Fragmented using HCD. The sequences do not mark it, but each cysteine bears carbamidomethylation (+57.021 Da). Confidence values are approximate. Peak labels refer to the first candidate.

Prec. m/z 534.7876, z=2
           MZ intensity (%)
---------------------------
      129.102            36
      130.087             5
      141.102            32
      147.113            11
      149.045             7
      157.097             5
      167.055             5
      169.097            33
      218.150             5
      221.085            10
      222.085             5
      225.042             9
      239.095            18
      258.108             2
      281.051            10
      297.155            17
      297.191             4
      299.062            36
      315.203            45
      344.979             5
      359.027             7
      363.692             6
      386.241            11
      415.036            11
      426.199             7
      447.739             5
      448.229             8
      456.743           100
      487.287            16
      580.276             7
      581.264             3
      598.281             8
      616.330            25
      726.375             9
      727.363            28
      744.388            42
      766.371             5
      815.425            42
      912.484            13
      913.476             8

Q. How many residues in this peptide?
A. Length: 11 residues.

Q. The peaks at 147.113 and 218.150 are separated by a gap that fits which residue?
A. The spacing comes out at 71.037. That corresponds to alanine (A), residue mass 71.037.

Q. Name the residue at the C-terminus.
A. K, that is, lysine.

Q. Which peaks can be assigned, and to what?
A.
147.113 → y1 +K
218.150 → y2 +A
315.203 → y3 +P
386.241 → y4 +A
487.287 → y5 +T
616.330 → y6 +E
744.388 → y7 +Q
815.425 → y8 +A
912.484 → y9 +P
456.743 → y9(2+)
157.097 → b2 +GV
130.087 → y1-NH3
297.191 → y3-H2O
726.375 → y7-H2O
727.363 → y7-NH3
363.692 → y7-H2O(2+)
447.739 → y9-H2O(2+)
448.229 → y9-NH3(2+)
129.102 → a2
141.102 → PA-CO internal
169.097 → PA internal
258.108 → QE internal
297.155 → PAQ internal
426.199 → PAQE internal
598.281 → PAQETA internal

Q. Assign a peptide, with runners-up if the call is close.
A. GVPAQETAPAK (high, 99%)